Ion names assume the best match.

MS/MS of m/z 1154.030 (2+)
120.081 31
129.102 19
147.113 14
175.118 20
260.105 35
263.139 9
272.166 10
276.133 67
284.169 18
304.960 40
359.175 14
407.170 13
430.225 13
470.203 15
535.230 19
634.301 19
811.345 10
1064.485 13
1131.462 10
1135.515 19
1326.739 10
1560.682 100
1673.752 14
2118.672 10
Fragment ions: F immonium at 120.081, y1-H2O at 129.102, y1 at 147.113, int(QM) at 260.105, b2 at 276.133, int(MQV) at 359.175, b3 at 407.170, y4 at 430.225, b4 at 535.230, b5 at 634.301, y7 at 811.345, y14 at 1560.682, y15 at 1673.752
First choice: FQMQVLPQC[Carbamidomethyl]GHAVHEDAPDK - very likely, 90%
Molecular formula: C99H151N29O31S2
Theoretical neutral mass: 2306.0572 Da
Bond coverage: 8 of 19
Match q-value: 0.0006
Protein: Protein phosphatase methylesterase 1 (Ppme1, Q8BVQ5)
Location: 339-358
Organism: Mus musculus
Observed mass: 2306.045 Da
Residues the ladder does not order: F1-Q2, P7-V13, H14-D16, A17-D19

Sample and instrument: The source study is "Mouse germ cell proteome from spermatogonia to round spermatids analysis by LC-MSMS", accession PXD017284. This one is from Mus musculus. The sample: material: male germ cells; fraction: fraction 1. Protease used: trypsin. Instrument and fragmentation method: Q Exactive HF, HCD.